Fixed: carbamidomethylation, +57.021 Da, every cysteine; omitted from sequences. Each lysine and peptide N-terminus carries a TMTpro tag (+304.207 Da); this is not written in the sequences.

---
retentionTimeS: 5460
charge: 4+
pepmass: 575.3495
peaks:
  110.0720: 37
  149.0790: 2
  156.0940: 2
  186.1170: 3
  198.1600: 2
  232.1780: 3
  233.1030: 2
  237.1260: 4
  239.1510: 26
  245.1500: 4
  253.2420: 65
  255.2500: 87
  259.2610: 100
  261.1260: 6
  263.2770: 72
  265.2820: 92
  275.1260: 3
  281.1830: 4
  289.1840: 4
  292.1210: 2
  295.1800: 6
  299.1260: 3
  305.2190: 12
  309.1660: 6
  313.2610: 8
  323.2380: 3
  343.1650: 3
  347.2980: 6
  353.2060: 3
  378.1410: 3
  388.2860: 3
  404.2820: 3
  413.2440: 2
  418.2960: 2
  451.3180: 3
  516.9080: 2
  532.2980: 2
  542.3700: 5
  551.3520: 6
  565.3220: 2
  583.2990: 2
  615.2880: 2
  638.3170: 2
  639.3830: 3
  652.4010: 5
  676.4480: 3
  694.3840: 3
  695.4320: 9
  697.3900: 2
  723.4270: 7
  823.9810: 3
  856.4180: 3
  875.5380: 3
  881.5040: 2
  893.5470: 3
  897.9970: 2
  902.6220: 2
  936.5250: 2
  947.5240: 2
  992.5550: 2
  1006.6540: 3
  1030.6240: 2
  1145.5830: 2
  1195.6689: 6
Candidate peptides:
1. VFTAITKHPDEK, 90%
Mods: only the fixed ones
Chemical formula: C87[13C]21H175N19[15N]6O28
Error: +5.4 ppm
Bonds covered: 5 of 11
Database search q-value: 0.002
Order taken from the database: I5-E11
What each peak is:
* 110.0720 = immonium H
* 404.2820 = b1
* 451.3180 = y1
* 551.3520 = b2
* 652.4010 = b3
* 723.4270 = b4
* 823.9810 = y9 2+

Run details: The origin of the sample is Cricetulus griseus. Sample details: run type: fraction series; strain: CHO-K1 GS; material: cells; extract: tryptic peptides, high pH reversed-phase fraction; fraction: fraction 4. Proteins were digested with trypsin. For these measurements the instrument was timsTOF Pro.